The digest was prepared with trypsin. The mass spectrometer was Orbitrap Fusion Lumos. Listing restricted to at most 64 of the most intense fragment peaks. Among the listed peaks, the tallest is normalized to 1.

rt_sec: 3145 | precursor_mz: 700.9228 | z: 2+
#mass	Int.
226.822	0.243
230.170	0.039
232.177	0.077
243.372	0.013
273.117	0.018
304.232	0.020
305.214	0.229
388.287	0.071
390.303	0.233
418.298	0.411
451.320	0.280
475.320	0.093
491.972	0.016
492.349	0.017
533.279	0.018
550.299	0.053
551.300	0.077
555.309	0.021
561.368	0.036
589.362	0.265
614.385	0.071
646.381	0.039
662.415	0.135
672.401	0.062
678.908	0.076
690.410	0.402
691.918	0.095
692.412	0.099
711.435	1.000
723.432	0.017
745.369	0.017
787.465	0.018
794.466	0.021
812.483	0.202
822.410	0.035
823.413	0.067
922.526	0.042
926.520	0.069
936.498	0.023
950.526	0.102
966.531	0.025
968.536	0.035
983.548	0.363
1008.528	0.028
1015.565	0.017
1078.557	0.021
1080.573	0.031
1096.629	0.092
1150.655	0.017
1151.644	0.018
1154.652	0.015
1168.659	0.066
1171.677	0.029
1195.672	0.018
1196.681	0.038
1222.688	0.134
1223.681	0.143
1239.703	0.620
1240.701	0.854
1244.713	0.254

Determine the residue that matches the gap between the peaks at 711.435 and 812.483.
That is a gap of 101.048, so it matches threonine (T) (residue mass 101.048).

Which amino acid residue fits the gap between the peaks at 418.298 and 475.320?
Measured gap 57.022 versus residue mass 57.021: a match to glycine (G).

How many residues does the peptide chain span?
Its length is 7 residues.

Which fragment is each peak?
* 451.32 = y1+
* 614.39 = y2+
* 711.44 = y3+
* 812.48 = y4+
* 926.52 = y5+
* 983.55 = y6+
* 418.30 = b1+
* 475.32 = b2+
* 589.36 = b3+
* 690.41 = b4+
* 787.47 = b5+
* 950.53 = b6+
* 794.47 = y4-H2O+
* 672.40 = b4-H2O+
* 390.30 = a1+
* 561.37 = a3+
* 662.42 = a4+
* 922.53 = a6+
* 691.92 = parent-H2O++
* 692.41 = parent-NH3++
* 273.12 = internal-GNT
* 305.21 = tag ion

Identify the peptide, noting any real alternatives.
(+304.21)-IGNTPYK(+304.21)
Confidence in the match: 0.99
Could also be: n/a

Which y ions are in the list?
y1, y2, y3, y4, y5 and y6.

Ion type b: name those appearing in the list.
b1, b2, b3, b4, b5 and b6.

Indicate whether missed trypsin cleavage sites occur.
Count: 0.